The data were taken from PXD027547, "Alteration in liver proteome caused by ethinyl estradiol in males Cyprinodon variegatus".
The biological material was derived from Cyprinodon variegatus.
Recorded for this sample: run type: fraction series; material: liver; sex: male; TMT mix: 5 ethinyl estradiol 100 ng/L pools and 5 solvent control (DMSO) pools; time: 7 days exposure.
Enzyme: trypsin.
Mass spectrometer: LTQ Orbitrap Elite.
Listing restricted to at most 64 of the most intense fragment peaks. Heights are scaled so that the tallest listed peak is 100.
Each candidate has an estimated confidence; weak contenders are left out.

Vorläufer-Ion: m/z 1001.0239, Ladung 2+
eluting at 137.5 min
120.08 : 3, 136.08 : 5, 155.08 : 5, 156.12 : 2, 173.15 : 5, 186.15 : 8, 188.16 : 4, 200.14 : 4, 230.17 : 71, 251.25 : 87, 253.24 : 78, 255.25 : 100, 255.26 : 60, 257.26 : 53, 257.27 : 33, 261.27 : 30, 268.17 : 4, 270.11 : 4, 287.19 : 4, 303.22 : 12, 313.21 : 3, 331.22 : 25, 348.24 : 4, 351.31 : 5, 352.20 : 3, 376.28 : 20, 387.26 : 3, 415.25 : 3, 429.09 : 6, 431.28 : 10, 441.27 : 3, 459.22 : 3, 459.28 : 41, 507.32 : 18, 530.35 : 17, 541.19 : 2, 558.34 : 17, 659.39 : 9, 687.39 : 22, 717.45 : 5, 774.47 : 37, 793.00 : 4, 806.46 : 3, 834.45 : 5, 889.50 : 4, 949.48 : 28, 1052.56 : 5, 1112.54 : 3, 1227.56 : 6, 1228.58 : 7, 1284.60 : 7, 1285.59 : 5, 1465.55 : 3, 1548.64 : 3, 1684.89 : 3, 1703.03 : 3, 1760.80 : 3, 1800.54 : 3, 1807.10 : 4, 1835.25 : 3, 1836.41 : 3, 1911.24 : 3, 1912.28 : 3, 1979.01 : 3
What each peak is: 376.28 = y(1) | 507.32 = y(2) | 717.45 = y(4) | 774.47 = y(5) | 889.50 = y(6) | 1052.56 = y(7) | 331.22 = b(1) | 459.28 = b(2) | 558.34 = b(3) | 687.39 = b(4) | 834.45 = b(5) | 949.48 = b(6) | 1112.54 = b(7) | 1227.56 = b(8) | 1284.60 = b(9) | 441.27 = b(2)-H2O | 303.22 = a(1) | 431.28 = a(2) | 530.35 = a(3) | 659.39 = a(4) | 806.46 = a(5) | 268.17 = internal GPL | 270.11 = internal DGP | 541.19 = internal FDYD | 120.08 = F immonium | 136.08 = Y immonium | 230.17 = whole tag
Best hit: [+229.1629]-TQVEFDYDGPLMK[+229.1629], probability 0.99
Elemental formula: C85[13C]8H143N17[15N]2O27S | Matched intensity: 41% | Bonds covered: 11 of 12 | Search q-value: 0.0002 | Source protein: Uncharacterized protein (A0A3Q2CRS0) | Position in protein: 16-28 | Species: Cyprinodon variegatus | Neutral mass: 2000.033 Da